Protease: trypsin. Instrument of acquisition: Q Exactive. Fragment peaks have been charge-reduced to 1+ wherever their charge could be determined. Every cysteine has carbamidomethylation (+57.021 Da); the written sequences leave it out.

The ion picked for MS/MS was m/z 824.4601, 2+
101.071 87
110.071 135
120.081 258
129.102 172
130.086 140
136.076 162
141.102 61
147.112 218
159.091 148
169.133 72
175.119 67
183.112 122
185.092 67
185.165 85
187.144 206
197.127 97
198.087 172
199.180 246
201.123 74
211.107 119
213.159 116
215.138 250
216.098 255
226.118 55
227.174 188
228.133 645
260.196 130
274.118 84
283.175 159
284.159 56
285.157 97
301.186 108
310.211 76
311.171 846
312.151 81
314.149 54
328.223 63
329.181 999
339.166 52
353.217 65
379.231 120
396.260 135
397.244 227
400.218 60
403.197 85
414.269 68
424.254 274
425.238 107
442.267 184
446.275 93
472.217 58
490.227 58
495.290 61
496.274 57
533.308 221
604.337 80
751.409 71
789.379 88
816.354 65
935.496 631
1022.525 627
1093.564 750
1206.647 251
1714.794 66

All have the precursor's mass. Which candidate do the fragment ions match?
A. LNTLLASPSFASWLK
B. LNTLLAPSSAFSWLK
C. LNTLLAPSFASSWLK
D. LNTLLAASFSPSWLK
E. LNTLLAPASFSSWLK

Best fit: A

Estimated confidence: 99%
Annotated peaks: 147.11 is y1 | 260.20 is y2 | 446.28 is y3 | 533.31 is y4 | 604.34 is y5 | 751.41 is y6 | 935.50 is y8 | 1022.53 is y9 | 1093.56 is y10 | 1206.65 is y11 | 228.13 is b2 | 329.18 is b3 | 442.27 is b4 | 129.10 is y1-18 | 130.09 is y1-17 | 211.11 is b2-17 | 311.17 is b3-18 | 312.15 is b3-17 | 424.25 is b4-18 | 425.24 is b4-17 | 301.19 is a3 | 414.27 is a4 | 185.09 is SP internal | 187.14 is TL-28 internal | 197.13 is TL-18 internal | 198.09 is NT-18 internal | 199.18 is LL-28 internal | 215.14 is TL internal | 216.10 is NT internal | 227.17 is LL internal | 274.12 is SW internal | 310.21 is TLL-18 internal | 328.22 is TLL internal | 403.20 is PSFA internal | 490.23 is PSFAS internal | 120.08 is imm. F | 159.09 is imm. W